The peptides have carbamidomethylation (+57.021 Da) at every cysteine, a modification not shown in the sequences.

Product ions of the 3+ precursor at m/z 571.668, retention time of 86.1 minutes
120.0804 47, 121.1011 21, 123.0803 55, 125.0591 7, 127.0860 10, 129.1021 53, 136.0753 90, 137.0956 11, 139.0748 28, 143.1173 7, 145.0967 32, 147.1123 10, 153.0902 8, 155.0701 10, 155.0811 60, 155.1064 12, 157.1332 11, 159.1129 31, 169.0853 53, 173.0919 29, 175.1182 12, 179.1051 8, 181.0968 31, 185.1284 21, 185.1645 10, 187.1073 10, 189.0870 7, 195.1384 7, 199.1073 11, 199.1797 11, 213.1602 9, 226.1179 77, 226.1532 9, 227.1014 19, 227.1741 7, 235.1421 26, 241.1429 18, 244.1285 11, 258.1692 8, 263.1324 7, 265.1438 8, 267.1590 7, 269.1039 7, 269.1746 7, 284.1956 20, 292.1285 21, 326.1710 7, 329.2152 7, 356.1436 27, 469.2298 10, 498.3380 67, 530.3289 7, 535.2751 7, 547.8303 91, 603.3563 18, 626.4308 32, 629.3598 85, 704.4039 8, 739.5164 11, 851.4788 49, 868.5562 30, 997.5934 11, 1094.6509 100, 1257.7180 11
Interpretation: ATALVYPEELKPILR
Assignment confidence: 99%
Chemical formula: C80H133N19O22
Matched intensity: 60%
Bond coverage: 10 of 14
Precursor neutral mass: 1711.982 Da
Order not fixed by the main ion series: A1-T2, L4-V5, P12-L14
Marked peaks:
  136.0753 imm. Y
  145.0967 a2
  155.0811 b2-18
  157.1332 internal AL-28
  173.0919 b2
  175.1182 y1
  185.1284 internal AL
  185.1645 internal LV-28
  199.1073 internal PE-28
  199.1797 internal IL-28
  213.1602 internal LV
  226.1179 b3-18
  226.1532 internal KP
  227.1014 internal PE
  227.1741 internal IL
  244.1285 b3
  284.1956 internal ALV
  356.1436 internal PEE
  469.2298 internal PEEL
  498.3380 y4
  547.8303 y9^2
  626.4308 y5
  629.3598 y10^2
  704.4039 b13-18^2
  739.5164 y6
  868.5562 y7
  997.5934 y8
  1094.6509 y9
  1257.7180 y10

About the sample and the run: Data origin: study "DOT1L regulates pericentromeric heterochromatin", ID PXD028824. The biological source of the sample is Mus musculus. Sample details: material: embryonic stem cells. The protein sample was treated with trypsin for digestion. Data were collected on Q Exactive Plus.